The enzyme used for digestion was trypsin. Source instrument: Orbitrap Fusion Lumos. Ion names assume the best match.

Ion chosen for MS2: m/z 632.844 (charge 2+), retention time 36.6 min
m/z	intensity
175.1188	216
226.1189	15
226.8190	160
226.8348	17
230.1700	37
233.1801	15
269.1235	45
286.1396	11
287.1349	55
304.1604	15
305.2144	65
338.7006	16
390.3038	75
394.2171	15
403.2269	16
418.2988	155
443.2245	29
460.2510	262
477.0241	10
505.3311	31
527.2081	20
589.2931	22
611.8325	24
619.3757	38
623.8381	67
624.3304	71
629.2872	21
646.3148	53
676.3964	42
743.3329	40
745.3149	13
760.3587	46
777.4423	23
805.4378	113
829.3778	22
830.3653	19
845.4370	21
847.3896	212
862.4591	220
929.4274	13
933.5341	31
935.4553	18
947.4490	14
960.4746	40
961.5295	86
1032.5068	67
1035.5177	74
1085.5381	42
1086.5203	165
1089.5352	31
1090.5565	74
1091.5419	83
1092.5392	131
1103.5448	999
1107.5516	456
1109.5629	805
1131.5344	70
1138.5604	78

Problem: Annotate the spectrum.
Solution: 175.1188 = y1+, 304.1604 = y2+, 403.2269 = y3+, 460.2510 = y4+, 589.2931 = y5+, 646.3148 = y6+, 760.3587 = y7+, 847.3896 = y8+, 418.2988 = b1+, 505.3311 = b2+, 619.3757 = b3+, 676.3964 = b4+, 805.4378 = b5+, 862.4591 = b6+, 961.5295 = b7+, 287.1349 = y2-NH3+, 443.2245 = y4-NH3+, 629.2872 = y6-NH3+, 743.3329 = y7-NH3+, 829.3778 = y8-H2O+, 830.3653 = y8-NH3+, 845.4370 = b6-NH3+, 390.3038 = a1+, 777.4423 = a5+, 933.5341 = a7+, 623.8381 = parent-H2O++, 624.3304 = parent-NH3++, 286.1396 = EGV internal, 305.2144 = tag ion

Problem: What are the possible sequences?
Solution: {"[TMTpro]-ISNGEGVER": "very strong, 99%"}

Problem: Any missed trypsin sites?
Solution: The peptide contains none.

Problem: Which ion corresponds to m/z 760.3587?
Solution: m/z 760.3587 is identified as y7+, representing the last 7 residues (NGEGVER), charge 1+.

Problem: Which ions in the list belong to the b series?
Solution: b1, b2, b3, b4, b5, b6 and b7.

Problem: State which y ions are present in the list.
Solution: y1, y2, y3, y4, y5, y6, y7 and y8.